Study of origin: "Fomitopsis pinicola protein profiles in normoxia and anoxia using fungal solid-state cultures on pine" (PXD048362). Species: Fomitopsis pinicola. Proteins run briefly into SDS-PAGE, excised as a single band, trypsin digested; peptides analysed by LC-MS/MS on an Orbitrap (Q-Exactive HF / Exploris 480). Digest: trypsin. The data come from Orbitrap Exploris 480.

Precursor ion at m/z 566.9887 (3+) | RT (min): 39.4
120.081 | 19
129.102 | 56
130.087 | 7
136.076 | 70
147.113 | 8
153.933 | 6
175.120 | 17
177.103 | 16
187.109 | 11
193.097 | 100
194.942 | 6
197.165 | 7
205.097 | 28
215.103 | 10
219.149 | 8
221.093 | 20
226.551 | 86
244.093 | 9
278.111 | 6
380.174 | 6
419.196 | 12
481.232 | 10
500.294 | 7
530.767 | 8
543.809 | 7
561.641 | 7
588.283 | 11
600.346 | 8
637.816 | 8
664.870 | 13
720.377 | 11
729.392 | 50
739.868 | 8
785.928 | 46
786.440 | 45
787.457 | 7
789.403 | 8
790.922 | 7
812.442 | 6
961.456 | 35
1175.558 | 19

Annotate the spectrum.
y1+ at 175.120 | y8++ at 500.294 | y9++ at 543.809 | y10++ at 600.346 | y11++ at 664.870 | y12-H2O++ at 720.377 | y12++ at 729.392 | y13++ at 785.928 | y6-NH3+ at 812.442

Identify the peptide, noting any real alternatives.
KLEELSGIIQEQRR 99%

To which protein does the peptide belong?
60S ribosomal protein L36 (FOMPIDRAFT_1022307, S8G045, Fomitopsis schrenkii), residues 85 to 98.

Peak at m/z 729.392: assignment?
The identity of the m/z 729.392 peak is y12++: the last 12 residues (EELSGIIQEQRR), charge 2+.

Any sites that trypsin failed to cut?
Missed cleavage count: 2; located after K1 and R13.

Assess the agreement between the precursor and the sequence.
Calculated m/z 566.9881 implies an error of +1.1 ppm.